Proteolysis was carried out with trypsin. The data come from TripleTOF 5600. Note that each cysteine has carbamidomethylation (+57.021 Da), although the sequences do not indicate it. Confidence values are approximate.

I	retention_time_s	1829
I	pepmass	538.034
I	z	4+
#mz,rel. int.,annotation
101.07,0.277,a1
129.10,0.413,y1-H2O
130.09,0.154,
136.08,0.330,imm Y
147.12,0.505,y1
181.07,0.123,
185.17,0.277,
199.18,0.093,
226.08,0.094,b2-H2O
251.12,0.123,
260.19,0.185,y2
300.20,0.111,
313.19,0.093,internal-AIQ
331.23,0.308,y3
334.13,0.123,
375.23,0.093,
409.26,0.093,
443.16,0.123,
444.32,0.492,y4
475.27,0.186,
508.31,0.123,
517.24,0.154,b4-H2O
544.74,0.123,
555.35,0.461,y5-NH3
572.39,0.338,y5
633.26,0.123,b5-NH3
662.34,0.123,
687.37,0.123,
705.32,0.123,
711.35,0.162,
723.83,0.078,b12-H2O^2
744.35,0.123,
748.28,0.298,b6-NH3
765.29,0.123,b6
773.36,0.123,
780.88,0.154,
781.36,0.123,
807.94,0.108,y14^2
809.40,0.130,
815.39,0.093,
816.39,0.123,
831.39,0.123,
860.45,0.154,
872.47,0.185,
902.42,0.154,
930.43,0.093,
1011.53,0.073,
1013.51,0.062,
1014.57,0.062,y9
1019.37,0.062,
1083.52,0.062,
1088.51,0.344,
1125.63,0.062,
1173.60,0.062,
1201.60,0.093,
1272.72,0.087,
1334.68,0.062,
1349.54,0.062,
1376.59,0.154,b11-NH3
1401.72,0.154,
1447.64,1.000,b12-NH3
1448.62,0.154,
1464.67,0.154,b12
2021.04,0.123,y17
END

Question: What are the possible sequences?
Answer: QDYKDDITREEAIQLALK
Assignment confidence: 0.99